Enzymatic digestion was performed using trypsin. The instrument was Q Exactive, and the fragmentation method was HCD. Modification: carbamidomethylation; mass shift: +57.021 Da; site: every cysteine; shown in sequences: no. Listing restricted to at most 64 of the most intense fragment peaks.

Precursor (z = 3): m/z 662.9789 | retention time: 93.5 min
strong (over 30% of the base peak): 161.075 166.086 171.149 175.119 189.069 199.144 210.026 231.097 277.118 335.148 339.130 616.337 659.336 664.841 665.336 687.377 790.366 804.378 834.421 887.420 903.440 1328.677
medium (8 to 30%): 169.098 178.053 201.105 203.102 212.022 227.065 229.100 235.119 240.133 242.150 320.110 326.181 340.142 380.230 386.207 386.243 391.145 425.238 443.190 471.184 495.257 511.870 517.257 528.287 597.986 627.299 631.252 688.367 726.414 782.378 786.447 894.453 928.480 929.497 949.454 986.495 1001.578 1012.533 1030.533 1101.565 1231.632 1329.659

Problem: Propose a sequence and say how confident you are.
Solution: GMMAMHPPGKDGIFMPNR (almost certain)

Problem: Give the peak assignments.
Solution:
161.075 → a2+
175.119 → y1+
189.069 → b2+
320.110 → b3+
340.142 → internal AMH
380.230 → internal PPGK
391.145 → b4+
471.184 → internal MAMH
495.257 → internal PPGKD
517.257 → y4+
664.841 → y12++
665.336 → y12++ isotope
834.421 → y7+
949.454 → y8+
1231.632 → y11+
1328.677 → y12+

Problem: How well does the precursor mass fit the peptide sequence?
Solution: The calculated m/z equals 662.9772; accordingly, the error equals +2.6 ppm.

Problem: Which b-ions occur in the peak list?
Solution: b2, b3 and b4.